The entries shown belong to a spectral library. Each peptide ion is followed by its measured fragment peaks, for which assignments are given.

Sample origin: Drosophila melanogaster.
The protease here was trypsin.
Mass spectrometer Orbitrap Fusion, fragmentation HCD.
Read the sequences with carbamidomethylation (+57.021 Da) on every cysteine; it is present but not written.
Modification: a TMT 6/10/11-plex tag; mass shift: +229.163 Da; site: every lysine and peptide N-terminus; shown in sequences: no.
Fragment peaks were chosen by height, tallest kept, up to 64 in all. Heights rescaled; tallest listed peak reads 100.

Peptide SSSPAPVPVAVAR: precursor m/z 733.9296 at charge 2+
{110.071, 8.6}
{112.087, 7.6} "imm R-NH3"
{114.066, 5.0}
{115.086, 10.0}
{141.102, 8.7} "int(PA-CO)"
{143.118, 10.0}
{156.076, 4.9}
{158.092, 9.4} "y1-NH3"
{169.097, 9.0} "int(PA)"
{169.133, 26.3} "int(PV-CO)"
{173.149, 8.5}
{175.119, 66.5} "y1"
{176.160, 7.2}
{188.159, 10.2}
{195.076, 4.9}
{197.128, 22.8} "int(PV)"
{227.102, 6.5}
{227.961, 17.6}
{229.129, 12.9} "y2-NH3"
{230.170, 76.5} "intact tag"
{246.155, 10.2} "y2"
{256.202, 6.0}
{268.165, 39.0} "int(APV)"
{284.196, 7.1}
{289.207, 14.9} "a1"
{317.202, 28.8} "b1"
{321.155, 5.0}
{339.239, 6.0}
{367.233, 11.1} "int(VPVA)"
{376.239, 10.3} "a2"
{378.708, 19.8}
{404.234, 29.1} "b2"
{428.242, 6.1}
{438.270, 7.0} "int(PVAVA)"
{461.256, 4.7}
{463.271, 29.1} "a3"
{464.286, 9.5} "int(PVPVA)"
{473.256, 9.4} "b3-H2O"
{476.767, 7.9}
{491.266, 43.0} "b3"
{563.355, 5.3} "int(PVPVAV)"
{595.355, 16.5} "y6-NH3"
{612.383, 20.0} "y6"
{631.361, 15.5} "a5"
{659.355, 72.9} "b5"
{712.418, 4.8}
{718.924, 9.6}
{724.923, 9.7} "p-H2O++"
{756.407, 5.7} "b6"
{808.503, 34.9} "y8"
{827.480, 23.4} "a7"
{855.476, 61.6} "b7"
{879.540, 12.4} "y9"
{976.593, 69.5} "y10"
{1051.598, 7.4} "b9"
{1063.625, 25.0} "y11"
{1122.634, 5.0} "b10"
{1150.656, 26.4} "y12"
{1237.686, 26.9}
{1290.721, 4.8}
{1291.703, 8.7}
{1308.620, 5.5}
{1308.726, 100.0}
{1311.737, 48.7}
Confidence: near certain